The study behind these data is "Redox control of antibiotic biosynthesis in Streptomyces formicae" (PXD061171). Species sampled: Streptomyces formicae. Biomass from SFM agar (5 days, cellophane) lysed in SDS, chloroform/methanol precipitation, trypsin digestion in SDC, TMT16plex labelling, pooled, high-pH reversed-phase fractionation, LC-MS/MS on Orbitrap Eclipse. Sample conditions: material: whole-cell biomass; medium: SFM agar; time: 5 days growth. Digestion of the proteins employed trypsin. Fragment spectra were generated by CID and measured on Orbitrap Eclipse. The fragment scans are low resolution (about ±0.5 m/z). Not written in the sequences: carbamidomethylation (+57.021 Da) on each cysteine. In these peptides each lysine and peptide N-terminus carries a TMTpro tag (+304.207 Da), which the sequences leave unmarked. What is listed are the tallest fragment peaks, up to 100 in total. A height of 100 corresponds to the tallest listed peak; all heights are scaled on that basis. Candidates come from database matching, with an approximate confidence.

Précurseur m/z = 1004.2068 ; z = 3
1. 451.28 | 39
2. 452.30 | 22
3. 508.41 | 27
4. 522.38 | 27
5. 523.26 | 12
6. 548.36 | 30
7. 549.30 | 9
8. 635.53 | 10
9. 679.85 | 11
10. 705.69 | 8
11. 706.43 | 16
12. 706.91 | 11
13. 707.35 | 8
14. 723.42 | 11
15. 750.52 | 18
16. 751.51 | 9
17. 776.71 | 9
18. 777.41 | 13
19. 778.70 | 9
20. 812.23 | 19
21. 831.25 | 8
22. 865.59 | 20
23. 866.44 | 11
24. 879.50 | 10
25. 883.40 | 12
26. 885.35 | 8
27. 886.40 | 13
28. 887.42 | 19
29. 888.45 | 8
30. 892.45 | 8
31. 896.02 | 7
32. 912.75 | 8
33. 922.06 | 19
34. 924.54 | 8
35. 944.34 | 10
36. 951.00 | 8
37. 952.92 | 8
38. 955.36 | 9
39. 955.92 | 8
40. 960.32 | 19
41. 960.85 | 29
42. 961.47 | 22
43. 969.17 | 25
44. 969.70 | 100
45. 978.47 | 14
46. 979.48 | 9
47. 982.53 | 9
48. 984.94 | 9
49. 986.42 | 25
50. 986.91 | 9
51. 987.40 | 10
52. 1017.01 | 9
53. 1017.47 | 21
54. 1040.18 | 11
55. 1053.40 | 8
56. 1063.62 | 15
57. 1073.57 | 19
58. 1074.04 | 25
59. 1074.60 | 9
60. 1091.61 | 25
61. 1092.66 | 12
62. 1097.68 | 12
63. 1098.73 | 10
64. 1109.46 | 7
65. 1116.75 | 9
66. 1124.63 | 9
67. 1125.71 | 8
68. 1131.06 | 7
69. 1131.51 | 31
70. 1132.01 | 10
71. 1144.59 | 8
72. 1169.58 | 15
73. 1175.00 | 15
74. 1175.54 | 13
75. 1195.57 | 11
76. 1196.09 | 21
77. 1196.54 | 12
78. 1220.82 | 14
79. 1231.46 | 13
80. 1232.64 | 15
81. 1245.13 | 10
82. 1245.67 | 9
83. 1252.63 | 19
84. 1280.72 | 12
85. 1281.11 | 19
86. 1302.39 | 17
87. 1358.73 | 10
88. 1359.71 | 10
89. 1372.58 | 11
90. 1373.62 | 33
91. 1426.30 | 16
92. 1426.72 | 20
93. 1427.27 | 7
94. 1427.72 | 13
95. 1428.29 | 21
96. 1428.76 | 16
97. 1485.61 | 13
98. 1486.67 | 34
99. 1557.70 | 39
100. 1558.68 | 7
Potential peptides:
* FATVYPADENQLHELLDELGK: almost certain
PTMs: only the fixed ones
Error: +1.4 ppm
Explained intensity: 22%
Bonds covered: 12 of 20
Source protein: non-specific serine/threonine protein kinase (KY5_2389c, A0A291Q7F2)
Taxon: Streptomyces formicae
Measured neutral mass: 3009.599 Da
Marked peaks:
* 451.28 = y1
* 508.41 = y2
* 750.52 = y4
* 865.59 = y5
* 978.47 = y6
* 1091.61 = y7
* 1220.82 = y8
* 1144.59 = y17²⁺
* 723.42 = b4
* 886.40 = b5
* 1169.58 = b8
* 706.91 = b10²⁺
* 896.02 = b13²⁺
* 1017.01 = b15²⁺
* 1131.51 = b17²⁺
* 1195.57 = b18²⁺
* 1073.57 = b16²⁺ or y7-H2O
* 751.51 = y4 13C
* 866.44 = y5 13C
* 979.48 = y6 13C
* 1092.66 = y7 13C